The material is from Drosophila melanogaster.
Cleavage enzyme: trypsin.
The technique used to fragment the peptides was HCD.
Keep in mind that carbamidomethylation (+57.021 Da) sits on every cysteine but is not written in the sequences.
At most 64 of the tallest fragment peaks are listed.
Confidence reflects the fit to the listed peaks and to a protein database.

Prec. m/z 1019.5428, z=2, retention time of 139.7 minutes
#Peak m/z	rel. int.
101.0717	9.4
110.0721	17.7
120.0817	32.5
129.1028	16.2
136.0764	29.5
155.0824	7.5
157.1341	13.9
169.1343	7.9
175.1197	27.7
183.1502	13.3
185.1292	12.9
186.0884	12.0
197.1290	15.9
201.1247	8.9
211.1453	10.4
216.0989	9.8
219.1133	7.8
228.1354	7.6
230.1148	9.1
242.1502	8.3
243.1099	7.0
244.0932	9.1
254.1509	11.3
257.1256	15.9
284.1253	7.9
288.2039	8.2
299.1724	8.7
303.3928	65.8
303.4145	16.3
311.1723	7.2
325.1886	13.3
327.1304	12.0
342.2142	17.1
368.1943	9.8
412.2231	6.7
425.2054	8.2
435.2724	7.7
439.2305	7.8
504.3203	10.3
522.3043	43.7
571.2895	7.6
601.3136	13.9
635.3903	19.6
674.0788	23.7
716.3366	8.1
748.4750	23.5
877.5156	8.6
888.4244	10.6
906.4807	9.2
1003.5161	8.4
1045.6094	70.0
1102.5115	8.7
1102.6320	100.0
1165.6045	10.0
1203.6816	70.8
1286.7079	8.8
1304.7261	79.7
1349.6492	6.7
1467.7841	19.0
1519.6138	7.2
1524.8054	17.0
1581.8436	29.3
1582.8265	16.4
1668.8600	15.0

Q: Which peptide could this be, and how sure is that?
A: ALGGASGGYTTGPAELISFLR - 0.99

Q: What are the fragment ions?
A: Imm-F (120.0817), Imm-Y (136.0764), GP internal (155.0824), a2 (157.1341), y1 (175.1197), b2 (185.1292), GGA internal (186.0884), IS internal (201.1247), GAS internal (216.0989), LGG internal (228.1354), b3 (242.1502), y2 (288.2039), b4 (299.1724), y3 (435.2724), b6-H2O (439.2305), y4 (522.3043), b8 (571.2895), y5 (635.3903), b9-H2O (716.3366), y6 (748.4750), y7 (877.5156), y9 (1045.6094), y10 (1102.6320), y11 (1203.6816), y12-H2O (1286.7079), y12 (1304.7261), y13 (1467.7841), y14 (1524.8054), y15 (1581.8436), y16 (1668.8600)

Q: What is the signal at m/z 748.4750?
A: Assignment for m/z 748.4750: y6, i.e. the last 6 residues (LISFLR), charge 1+.

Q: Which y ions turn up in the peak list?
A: y1, y2, y3, y4, y5, y6, y7, y9, y10, y11, y12, y13, y14, y15 and y16.